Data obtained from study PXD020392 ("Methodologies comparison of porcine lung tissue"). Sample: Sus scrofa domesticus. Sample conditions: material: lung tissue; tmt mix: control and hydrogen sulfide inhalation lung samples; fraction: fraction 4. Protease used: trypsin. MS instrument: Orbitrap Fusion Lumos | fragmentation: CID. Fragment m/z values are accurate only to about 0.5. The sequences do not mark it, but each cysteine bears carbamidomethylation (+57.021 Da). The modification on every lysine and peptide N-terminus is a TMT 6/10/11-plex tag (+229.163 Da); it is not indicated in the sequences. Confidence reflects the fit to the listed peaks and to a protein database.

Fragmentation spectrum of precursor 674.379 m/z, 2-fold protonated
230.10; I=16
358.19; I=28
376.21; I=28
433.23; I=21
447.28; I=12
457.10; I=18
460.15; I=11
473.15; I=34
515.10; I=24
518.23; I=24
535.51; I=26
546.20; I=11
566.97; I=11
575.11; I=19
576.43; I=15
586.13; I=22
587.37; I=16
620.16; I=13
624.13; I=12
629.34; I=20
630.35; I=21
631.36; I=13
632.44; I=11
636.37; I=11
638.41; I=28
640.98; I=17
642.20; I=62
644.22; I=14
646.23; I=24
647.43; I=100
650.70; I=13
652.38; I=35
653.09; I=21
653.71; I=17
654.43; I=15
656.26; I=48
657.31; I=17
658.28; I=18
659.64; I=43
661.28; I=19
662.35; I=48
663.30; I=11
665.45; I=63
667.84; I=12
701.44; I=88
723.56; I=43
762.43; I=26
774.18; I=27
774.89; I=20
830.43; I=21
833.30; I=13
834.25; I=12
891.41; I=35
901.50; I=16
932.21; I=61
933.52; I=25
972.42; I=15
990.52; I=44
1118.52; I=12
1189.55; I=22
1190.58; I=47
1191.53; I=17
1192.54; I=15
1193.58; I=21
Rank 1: QVEDEAAK (99%)
Modifications: only the fixed ones | Molecular formula: C52[13C]8H100N12[15N]2O20 | Theoretical neutral mass: 1346.7447 Da | Backbone bonds with an ion: 7 of 7 | Measured neutral mass: 1346.743 Da | Order taken from the database: none
Fragment assignments: 376.21 -> y1+; 447.28 -> y2+; 518.23 -> y3+; 647.43 -> y4+; 762.43 -> y5+; 891.41 -> y6+; 990.52 -> y7+; 358.19 -> b1+; 701.44 -> b4+; 830.43 -> b5+; 901.50 -> b6+; 972.42 -> b7+; 629.34 -> y4-H2O+; 630.35 -> y4-NH3+; 665.45 -> parent-H2O++